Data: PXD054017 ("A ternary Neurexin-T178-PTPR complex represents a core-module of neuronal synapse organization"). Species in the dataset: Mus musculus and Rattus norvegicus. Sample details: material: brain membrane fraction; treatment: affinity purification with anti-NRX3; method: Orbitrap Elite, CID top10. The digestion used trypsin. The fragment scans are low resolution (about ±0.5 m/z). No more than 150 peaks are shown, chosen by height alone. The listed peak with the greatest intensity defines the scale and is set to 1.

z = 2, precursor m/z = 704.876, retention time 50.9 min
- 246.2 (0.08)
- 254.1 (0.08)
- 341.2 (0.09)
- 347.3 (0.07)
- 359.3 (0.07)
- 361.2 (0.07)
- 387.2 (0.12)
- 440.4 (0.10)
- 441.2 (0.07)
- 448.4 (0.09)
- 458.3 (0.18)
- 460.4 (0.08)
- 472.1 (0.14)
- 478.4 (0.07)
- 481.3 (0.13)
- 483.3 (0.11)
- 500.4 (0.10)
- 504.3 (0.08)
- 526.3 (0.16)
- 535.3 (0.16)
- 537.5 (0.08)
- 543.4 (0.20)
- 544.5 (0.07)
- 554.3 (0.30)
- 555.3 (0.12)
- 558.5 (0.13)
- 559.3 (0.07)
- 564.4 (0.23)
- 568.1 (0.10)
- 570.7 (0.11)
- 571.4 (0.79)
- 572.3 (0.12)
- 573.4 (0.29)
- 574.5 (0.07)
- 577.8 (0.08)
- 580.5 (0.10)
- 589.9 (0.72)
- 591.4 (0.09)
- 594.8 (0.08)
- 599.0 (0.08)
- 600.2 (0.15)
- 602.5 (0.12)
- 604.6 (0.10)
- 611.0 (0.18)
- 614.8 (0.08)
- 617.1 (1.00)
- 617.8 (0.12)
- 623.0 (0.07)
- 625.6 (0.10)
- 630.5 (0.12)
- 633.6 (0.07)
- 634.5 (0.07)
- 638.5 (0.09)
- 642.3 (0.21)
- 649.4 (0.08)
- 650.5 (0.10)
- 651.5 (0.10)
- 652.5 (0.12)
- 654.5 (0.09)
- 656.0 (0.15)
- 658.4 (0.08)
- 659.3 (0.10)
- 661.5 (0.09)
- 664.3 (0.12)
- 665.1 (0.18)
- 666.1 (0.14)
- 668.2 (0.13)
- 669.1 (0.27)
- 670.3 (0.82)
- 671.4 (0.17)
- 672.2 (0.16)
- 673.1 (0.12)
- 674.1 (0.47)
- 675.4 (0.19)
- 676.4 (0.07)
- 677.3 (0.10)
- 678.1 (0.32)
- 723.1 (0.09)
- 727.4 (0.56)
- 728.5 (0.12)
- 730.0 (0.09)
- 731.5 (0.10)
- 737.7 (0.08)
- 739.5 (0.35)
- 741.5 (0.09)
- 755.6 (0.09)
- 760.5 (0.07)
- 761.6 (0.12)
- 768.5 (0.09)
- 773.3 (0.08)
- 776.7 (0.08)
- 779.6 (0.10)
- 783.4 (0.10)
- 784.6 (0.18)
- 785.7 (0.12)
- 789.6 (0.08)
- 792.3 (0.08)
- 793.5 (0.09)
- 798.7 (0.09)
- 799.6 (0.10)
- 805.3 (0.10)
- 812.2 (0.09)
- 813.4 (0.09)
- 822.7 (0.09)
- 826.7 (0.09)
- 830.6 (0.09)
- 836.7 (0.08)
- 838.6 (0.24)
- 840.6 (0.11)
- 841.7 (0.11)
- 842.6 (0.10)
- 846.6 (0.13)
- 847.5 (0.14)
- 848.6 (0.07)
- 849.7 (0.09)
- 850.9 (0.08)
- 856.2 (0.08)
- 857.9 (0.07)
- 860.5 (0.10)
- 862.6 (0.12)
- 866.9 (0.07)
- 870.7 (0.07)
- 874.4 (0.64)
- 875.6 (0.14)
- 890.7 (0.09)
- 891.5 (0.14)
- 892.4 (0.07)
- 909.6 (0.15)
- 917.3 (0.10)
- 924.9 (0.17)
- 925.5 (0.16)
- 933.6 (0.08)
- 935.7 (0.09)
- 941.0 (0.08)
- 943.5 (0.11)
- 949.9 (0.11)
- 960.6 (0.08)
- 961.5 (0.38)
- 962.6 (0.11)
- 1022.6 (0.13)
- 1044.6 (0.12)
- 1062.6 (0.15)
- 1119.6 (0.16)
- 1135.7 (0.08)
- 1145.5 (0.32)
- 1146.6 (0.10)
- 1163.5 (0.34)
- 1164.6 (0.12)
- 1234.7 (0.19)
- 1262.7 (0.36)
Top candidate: [Formyl]-SDRLAVGFSTTVK
Certainty: low
Could also be: S[Formyl]DRLAVGFSTTVK [very low]
Observed mass: 1407.737 Da
Interpreted peaks for the first candidate: 246.2 [y2] | 347.3 [y3] | 359.3 [a3] | 361.2 [y7-H2O²⁺] | 387.2 [b3] | 448.4 [y4] | 483.3 [b4-NH3] | 500.4 [b4] | 535.3 [y5] | 554.3 [b5-NH3] | 555.3 [b5-NH3 M+1] | 571.4 [b5] | 572.3 [b5 M+1] | 589.9 [y11²⁺] | 670.3 [b6] | 671.4 [b6 M+1] | 727.4 [b7] | 728.5 [b7 M+1] | 739.5 [y7] | 838.6 [y8] | 874.4 [b8] | 875.6 [b8 M+1] | 891.5 [y9-H2O] | 909.6 [y9] | 943.5 [b9-H2O] | 961.5 [b9] | 962.6 [b9 M+1] | 1022.6 [y10] | 1044.6 [b10-H2O] | 1062.6 [b10] | 1135.7 [a11] | 1145.5 [b11-H2O] | 1163.5 [b11] | 1164.6 [b11 M+1] | 1262.7 [b12]